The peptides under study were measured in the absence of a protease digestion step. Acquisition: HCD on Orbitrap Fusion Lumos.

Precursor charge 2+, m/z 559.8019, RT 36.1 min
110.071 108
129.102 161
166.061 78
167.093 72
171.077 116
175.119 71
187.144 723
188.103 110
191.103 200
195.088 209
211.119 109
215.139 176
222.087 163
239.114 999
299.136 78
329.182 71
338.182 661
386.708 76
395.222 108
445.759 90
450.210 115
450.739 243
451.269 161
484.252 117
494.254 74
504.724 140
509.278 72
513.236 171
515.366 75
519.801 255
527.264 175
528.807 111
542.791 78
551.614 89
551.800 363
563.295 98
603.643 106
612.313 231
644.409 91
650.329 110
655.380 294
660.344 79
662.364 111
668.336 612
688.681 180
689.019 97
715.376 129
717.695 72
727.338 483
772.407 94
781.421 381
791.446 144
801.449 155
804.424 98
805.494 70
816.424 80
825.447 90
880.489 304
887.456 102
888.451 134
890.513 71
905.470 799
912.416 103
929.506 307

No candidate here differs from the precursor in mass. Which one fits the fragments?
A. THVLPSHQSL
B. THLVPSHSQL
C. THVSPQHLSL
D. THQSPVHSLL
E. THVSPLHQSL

THVLPSHQSL, option A. Ion matches (b and y): 12 for A, 9 for B, 8 for C, 5 for D and 10 for E.

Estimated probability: 99%
Fragment ions: 110.071 imm. H; 211.119 a(2); 239.114 b(2); 329.182 y(3)-H2O; 338.182 b(3); 386.708 b(7)²⁺; 450.210 internal-PSHQ; 450.739 b(8)²⁺; 451.269 b(4); 484.252 y(4); 494.254 b(9)²⁺; 509.278 y(9)²⁺; 650.329 y(6)-H2O; 668.336 y(6); 772.407 b(7); 781.421 y(7); 880.489 y(8)